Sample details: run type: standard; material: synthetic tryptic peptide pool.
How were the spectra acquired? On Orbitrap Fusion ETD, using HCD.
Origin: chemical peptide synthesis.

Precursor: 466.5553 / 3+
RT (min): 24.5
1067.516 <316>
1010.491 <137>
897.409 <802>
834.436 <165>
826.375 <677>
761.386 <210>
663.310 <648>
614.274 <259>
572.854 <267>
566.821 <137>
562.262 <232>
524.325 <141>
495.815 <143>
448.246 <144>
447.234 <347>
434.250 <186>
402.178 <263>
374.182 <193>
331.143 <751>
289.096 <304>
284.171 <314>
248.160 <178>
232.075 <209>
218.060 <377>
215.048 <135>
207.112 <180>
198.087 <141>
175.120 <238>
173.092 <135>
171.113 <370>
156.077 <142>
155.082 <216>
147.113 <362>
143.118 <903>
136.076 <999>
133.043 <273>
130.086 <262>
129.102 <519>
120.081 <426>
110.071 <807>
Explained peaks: 147.11: y(1), 284.17: y(2), 447.23: y(3), 562.26: y(4), 663.31: y(5), 826.38: y(6), 897.41: y(7), 1010.49: y(8), 1067.52: y(9), 614.27: y(10)(2+), 171.11: b(2), 331.14: b(3), 129.10: y(1)-18, 130.09: y(1)-17, 143.12: a(2), 218.06: C[Carbamidomethyl]G internal, 232.08: AC[Carbamidomethyl] internal, 289.10: AC[Carbamidomethyl]G internal, 402.18: AC[Carbamidomethyl]GL internal, 110.07: immonium H, 133.04: immonium C(cam), 136.08: immonium Y
Peptide matches:
1. VAC[Carbamidomethyl]GLAYTDYHK | 0.99
Elemental formula: C62H92N16O19S | Theoretical neutral mass: 1396.6445 Da | Precursor error: -0.3 ppm | Matched intensity: 75% | Observed mass: 1396.644 Da | Stretches of unproven order: V1-A2